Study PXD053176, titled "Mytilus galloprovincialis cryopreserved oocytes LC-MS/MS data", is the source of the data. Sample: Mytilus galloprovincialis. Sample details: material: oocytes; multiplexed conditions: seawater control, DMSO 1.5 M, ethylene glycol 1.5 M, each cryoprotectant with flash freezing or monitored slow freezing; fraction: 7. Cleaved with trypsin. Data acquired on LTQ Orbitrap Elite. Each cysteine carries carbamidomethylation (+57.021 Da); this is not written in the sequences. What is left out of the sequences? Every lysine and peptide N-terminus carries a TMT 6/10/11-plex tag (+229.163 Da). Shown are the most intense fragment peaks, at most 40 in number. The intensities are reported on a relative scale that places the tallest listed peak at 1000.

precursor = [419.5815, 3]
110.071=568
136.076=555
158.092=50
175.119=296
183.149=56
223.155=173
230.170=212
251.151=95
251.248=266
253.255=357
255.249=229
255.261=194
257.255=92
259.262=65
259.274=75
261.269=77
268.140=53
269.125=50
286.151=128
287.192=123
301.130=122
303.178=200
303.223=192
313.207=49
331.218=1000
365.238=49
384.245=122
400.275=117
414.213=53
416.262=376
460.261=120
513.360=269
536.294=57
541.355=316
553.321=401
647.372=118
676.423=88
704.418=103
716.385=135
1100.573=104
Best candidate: TPLYHIQR
ID confidence: 90%
Modifications: only the fixed ones; Monoisotopic mass: 1255.7240 Da; Intensity explained: 71%; Bonds covered: 6 of 7; Observed mass: 1255.723 Da
Fragment matches: 175.119 = y1+, 303.178 = y2+, 416.262 = y3+, 553.321 = y4+, 716.385 = y5+, 331.218 = b1+, 541.355 = b3+, 704.418 = b4+, 158.092 = y1-NH3+, 286.151 = y2-NH3+, 536.294 = y4-NH3+, 303.223 = a1+, 400.275 = a2+, 513.360 = a3+, 676.423 = a4+, 223.155 = internal HI-CO, 251.151 = internal HI, 301.130 = internal YH, 414.213 = internal LYH, 110.071 = Imm-H, 136.076 = Imm-Y, 230.170 = whole tag